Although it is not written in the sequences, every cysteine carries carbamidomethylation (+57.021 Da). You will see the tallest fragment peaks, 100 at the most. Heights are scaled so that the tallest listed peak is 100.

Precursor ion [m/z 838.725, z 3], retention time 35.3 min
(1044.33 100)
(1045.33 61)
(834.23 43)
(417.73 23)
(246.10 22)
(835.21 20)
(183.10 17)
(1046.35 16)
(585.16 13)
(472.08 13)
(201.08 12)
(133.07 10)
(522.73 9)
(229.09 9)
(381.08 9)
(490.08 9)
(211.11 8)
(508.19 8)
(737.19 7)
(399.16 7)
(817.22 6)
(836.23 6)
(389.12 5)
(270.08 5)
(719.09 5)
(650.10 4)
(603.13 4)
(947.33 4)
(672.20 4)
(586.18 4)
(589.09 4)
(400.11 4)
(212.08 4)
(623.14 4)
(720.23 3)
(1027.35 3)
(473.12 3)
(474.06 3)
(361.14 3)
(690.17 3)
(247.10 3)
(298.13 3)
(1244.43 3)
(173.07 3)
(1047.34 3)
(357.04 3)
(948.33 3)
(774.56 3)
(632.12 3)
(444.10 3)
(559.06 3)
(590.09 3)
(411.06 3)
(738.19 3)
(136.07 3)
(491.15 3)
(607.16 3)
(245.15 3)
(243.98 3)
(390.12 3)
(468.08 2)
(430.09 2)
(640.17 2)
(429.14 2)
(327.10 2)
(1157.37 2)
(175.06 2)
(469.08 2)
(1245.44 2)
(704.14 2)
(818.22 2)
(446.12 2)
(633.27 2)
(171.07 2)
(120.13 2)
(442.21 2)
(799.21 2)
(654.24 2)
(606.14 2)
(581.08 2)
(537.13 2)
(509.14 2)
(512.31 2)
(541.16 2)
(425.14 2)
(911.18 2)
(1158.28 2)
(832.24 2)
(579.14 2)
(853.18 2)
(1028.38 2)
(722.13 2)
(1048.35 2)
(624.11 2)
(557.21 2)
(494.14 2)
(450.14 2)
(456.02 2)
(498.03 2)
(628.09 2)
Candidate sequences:
#1 DLCTISYGCSLSIPLPNDFDAR - near certain, 99%
Calculated mass: 2513.1567 Da
Cleavages seen: 12 of 21
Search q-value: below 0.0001
Taxon: Drosophila melanogaster
Measured neutral mass: 2513.153 Da
Residues whose order the peaks leave open: D1-C3, Y7-S10, L11-I13, P14-L15, F19-D20
Fragment matches:
175.06 → y1
246.10 → y2
508.19 → y4
623.14 → y5
737.19 → y6
834.23 → y7
417.73 → y7^2+
1044.33 → y9
522.73 → y9^2+
389.12 → b3
490.08 → b4
603.13 → b5
690.17 → b6
1157.37 → b10
606.14 → y5-NH3
817.22 → y7-NH3
211.11 → b2-H2O
472.08 → b4-H2O
585.16 → b5-H2O
672.20 → b6-H2O
201.08 → a2
229.09 → b2 or y2-NH3
136.07 → imm Y
473.12 → b4-H2O iso1
509.14 → y4 iso1
586.18 → b5-H2O iso1
624.11 → y5 iso1
738.19 → y6 iso1
818.22 → y7-NH3 iso1
835.21 → y7 iso1
1045.33 → y9 iso1
1158.28 → b10 iso1

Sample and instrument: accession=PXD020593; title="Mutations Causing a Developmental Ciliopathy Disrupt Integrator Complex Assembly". The study's record names Drosophila melanogaster and Homo sapiens. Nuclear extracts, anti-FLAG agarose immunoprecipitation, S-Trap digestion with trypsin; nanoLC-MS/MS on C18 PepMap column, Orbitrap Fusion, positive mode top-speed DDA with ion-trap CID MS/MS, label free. Experimental condition: strain: S2. The proteins were cleaved with trypsin. The data come from Orbitrap Fusion. Fragment masses are of low resolution, good to about 0.5 m/z.